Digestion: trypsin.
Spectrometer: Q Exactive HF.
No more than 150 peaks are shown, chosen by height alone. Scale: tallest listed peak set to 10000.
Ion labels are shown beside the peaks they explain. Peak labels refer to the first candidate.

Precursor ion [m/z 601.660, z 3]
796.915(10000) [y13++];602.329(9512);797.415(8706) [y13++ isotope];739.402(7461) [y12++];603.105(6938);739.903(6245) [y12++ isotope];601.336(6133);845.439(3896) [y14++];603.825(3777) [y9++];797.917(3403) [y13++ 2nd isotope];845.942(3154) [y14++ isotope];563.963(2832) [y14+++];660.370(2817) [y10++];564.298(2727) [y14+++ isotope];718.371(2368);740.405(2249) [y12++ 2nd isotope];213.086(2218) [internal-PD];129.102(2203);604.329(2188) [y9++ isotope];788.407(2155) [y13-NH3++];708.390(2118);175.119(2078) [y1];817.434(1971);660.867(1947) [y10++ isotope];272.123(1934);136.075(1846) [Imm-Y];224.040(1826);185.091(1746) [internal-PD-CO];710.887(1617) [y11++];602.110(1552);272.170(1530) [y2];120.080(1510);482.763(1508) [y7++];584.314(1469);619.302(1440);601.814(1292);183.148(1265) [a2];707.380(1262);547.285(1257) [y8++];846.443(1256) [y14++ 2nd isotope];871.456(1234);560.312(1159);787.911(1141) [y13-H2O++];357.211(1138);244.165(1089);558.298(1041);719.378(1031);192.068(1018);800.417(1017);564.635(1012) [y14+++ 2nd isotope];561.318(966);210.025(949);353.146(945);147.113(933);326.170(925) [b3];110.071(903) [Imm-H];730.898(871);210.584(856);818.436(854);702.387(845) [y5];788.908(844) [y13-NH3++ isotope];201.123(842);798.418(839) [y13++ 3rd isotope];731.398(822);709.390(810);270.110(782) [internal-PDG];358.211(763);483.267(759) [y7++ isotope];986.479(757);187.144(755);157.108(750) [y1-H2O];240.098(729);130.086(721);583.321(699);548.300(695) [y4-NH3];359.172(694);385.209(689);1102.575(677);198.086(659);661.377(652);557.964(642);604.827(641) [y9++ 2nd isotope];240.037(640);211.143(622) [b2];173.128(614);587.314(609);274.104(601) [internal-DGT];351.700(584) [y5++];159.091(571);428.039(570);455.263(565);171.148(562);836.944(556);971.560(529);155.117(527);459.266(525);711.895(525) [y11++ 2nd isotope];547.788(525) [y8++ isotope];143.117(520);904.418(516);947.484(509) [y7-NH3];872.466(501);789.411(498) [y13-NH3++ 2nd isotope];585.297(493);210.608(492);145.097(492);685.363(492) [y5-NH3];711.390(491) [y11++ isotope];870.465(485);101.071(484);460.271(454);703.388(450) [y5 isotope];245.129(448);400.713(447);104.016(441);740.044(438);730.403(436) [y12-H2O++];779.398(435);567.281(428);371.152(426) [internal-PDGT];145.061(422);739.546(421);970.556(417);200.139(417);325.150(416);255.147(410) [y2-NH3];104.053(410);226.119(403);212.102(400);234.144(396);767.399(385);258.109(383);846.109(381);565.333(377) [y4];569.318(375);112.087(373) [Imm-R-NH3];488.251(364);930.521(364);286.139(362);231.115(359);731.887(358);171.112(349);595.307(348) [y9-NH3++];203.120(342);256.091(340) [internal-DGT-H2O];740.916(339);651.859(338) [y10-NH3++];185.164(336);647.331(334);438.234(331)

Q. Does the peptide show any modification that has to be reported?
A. No, none.

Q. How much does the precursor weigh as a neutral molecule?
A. By the relation M = (m/z − 1.00728) × 3, M is 1801.958 Da.

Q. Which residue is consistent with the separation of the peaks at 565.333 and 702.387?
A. The spacing of 137.054 matches histidine (H), whose residue mass is 137.059.

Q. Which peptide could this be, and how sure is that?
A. LPDGTIIEYVHHRPR (high)
Likely interfering peptide: VGDIVVSEEVR [z=2] - b3 at 272.123; b4 at 385.209; y5 at 619.302; y6 at 718.371; y7 at 817.434; y8 at 930.521; y10 at 1102.575